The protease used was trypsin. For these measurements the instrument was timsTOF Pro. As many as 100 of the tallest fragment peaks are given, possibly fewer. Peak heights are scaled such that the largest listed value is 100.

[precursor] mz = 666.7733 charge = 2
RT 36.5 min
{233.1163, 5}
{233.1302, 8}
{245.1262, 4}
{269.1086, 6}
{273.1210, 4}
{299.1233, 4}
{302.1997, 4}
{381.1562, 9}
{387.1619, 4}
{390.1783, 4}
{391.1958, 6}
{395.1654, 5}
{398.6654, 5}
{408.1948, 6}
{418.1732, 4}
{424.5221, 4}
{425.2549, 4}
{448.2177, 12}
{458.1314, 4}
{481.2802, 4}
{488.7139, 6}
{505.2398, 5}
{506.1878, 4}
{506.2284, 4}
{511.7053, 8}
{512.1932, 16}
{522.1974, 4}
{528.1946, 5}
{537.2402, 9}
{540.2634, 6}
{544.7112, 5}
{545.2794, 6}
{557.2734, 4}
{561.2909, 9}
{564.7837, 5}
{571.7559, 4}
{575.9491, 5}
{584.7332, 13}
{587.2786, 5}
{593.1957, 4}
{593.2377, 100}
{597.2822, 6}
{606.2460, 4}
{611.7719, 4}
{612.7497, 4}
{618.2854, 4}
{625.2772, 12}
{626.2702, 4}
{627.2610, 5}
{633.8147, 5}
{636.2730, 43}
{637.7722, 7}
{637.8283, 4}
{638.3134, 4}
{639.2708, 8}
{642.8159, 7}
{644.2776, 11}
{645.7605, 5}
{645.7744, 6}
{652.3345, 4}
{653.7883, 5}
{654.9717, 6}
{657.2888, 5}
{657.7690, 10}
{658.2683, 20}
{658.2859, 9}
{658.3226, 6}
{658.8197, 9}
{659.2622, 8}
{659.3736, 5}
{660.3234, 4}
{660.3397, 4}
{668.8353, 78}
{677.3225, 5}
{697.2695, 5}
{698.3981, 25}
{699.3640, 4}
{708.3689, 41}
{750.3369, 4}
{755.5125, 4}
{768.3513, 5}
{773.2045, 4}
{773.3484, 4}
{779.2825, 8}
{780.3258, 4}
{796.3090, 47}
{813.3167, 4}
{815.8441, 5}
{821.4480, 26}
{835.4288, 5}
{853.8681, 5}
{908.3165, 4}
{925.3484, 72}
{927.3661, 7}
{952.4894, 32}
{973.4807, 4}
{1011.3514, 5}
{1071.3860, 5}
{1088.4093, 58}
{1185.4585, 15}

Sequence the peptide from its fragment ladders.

The precursor has m/z 666.7733 and charge 2+, which gives a neutral mass of 1331.532 Da.

y ladder, read from the C-terminal end, beginning with water plus a proton (19.018):
y ion 391.1958: +372.1780 = maybe W + W
y ion 505.2398: +114.0440 = N
y ion 636.2730: +131.0332 = M
y ion 796.3090: +160.0360 = C(+57.02)
y ion 925.3484: +129.0394 = E
y ion 1088.4093: +163.0609 = Y
y ion 1185.4585: +97.0492 = P
MH+ minus the last y ion: 147.08 = F

b series, N-terminal residue first, counted from a proton (1.007):
b2 245.1262: +244.1189 = tentatively F + P, or L/I + M, order unknown
b3 408.1948: +163.0686 = Y
b4 537.2402: +129.0454 = E
b5 697.2695: +160.0293 = C(+57.02)

From these steps alone: FPYEC[Carbamidomethyl]MN<gap 372.1780>.

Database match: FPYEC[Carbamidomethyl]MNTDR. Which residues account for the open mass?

The gap of 372.1780 is TDR, calculated 372.176.
Total: 1331.527 Da calculated, 1331.532 Da from the precursor.

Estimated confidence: 99%
Assignments:
391.1958	y(3)
505.2398	y(4)
636.2730	y(5)
796.3090	y(6)
398.6654	y(6)^2+
925.3484	y(7)
1088.4093	y(8)
544.7112	y(8)^2+
1185.4585	y(9)
593.2377	y(9)^2+
245.1262	b(2)
408.1948	b(3)
537.2402	b(4)
697.2695	b(5)
273.1210	y(2)-NH3
779.2825	y(6)-NH3
908.3165	y(7)-NH3
1071.3860	y(8)-NH3
584.7332	y(9)-NH3^2+
390.1783	b(3)-H2O
657.7690	parent-H2O^2+
658.2683	parent-NH3^2+
Probable co-eluting peptide: GEGHMIFIGTDR (2+), giving y(4) 448.2177, b(5) 512.1932, b(6) 625.2772, y(6) 708.3689, y(7) 821.4480, y(8) 952.4894